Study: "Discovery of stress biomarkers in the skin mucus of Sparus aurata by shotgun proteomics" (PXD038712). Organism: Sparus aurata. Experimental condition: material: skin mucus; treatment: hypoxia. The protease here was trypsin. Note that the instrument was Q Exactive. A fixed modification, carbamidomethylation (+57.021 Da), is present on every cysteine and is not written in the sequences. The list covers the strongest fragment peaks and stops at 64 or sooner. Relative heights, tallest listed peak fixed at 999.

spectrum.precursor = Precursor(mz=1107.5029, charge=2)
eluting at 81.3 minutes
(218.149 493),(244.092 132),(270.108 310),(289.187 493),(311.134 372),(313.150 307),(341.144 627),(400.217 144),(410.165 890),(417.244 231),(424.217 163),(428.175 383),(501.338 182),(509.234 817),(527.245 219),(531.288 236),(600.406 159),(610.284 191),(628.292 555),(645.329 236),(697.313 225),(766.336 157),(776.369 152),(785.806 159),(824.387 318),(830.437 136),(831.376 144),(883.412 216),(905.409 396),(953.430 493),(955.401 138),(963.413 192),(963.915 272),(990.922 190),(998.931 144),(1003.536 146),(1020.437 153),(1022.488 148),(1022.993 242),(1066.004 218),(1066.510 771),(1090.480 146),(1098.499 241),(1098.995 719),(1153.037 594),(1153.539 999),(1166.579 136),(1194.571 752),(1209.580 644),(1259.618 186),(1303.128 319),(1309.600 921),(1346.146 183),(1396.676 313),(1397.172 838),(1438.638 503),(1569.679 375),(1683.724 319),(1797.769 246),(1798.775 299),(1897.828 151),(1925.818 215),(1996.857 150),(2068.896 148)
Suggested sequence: [Gln->pyro-Glu]-QAQLERDELQDEMNNQAAK
Certainty: 99%
Elemental formula: C89H144N28O36S | Theoretical neutral mass: 2213.0019 Da | Precursor error: -4.8 ppm | Explained intensity: 49% | Backbone bonds with an ion: 14 of 18 | Protein: Myosin-9 (MYH9, A0A671YF00) | Position in protein: 1710-1728 | Protein's organism: Sparus aurata | Order not shown by the fragments: Q1-Q3, R6-D7, A18-K19
Identified fragments:
(218.149 493) = y2,(244.092 132) = int(QD),(270.108 310) = ?,(289.187 493) = y3,(311.134 372) = b3,(313.150 307) = ?,(341.144 627) = ?,(400.217 144) = y4-NH3,(410.165 890) = ?,(417.244 231) = y4,(424.217 163) = b4,(428.175 383) = ?,(501.338 182) = ?,(509.234 817) = ?,(527.245 219) = ?,(531.288 236) = y5,(600.406 159) = ?,(610.284 191) = ?,(628.292 555) = ?,(645.329 236) = y6,(697.313 225) = ?,(766.336 157) = ?,(776.369 152) = y7,(785.806 159) = ?,(824.387 318) = b7,(830.437 136) = ?,(831.376 144) = y14 2+,(883.412 216) = ?,(905.409 396) = y8,(953.430 493) = b8,(955.401 138) = ?,(963.413 192) = b16 2+,(963.915 272) = b16 2+ isotope,(990.922 190) = ?,(998.931 144) = b17 2+,(1003.536 146) = ?,(1020.437 153) = y9,(1022.488 148) = ?,(1022.993 242) = ?,(1066.004 218) = ?,(1066.510 771) = b9,(1090.480 146) = ?,(1098.499 241) = parent-H2O 2+,(1098.995 719) = parent-NH3 2+,(1153.037 594) = ?,(1153.539 999) = ?,(1166.579 136) = a10,(1194.571 752) = b10,(1209.580 644) = ?,(1259.618 186) = ?,(1303.128 319) = ?,(1309.600 921) = b11,(1346.146 183) = ?,(1396.676 313) = ?,(1397.172 838) = ?,(1438.638 503) = b12,(1569.679 375) = b13,(1683.724 319) = b14,(1797.769 246) = b15,(1798.775 299) = b15 isotope,(1897.828 151) = a16,(1925.818 215) = b16,(1996.857 150) = b17,(2068.896 148) = ?